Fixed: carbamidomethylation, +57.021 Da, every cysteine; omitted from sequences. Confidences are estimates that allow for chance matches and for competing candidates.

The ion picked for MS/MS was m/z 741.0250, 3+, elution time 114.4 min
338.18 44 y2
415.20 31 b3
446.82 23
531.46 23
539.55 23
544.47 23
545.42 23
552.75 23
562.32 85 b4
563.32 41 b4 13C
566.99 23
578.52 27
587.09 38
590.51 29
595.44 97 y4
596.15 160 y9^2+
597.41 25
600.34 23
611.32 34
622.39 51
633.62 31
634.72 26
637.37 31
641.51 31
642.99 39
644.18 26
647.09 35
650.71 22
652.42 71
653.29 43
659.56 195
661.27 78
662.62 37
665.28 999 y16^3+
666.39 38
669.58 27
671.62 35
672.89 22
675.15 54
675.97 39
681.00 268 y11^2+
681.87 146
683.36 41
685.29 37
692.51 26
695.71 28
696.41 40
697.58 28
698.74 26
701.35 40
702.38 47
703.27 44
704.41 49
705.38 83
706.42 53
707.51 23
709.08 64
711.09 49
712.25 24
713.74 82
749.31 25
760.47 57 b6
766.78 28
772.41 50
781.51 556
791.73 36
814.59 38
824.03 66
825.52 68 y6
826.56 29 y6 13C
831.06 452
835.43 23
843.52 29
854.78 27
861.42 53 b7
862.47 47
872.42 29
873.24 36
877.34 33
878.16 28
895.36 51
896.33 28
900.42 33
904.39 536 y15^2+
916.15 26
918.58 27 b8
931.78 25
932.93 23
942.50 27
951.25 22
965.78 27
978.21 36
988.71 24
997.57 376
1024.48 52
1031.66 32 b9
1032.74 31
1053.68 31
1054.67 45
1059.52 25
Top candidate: DLWM(ox)VVTGIHDLTEQEYR
Probability: 0.99
Mods: oxidation on M4 | Monoisotopic mass: 2220.0521 Da | Error: +0.5 ppm | Matched intensity: 36% | Bonds covered: 10 of 17 | Species: Gallus gallus

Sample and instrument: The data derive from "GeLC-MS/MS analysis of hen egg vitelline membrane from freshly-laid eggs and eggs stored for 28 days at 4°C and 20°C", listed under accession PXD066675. Species sampled: Gallus gallus. The sample: strain: Lohmann Tradition laying hens; material: egg vitelline membrane; time: 28 days storage; treatment: storage at 4 °C. For digestion, trypsin was used. Instrument of acquisition: LTQ Orbitrap Velos. MS2 resolution: low (0.5 m/z tolerance).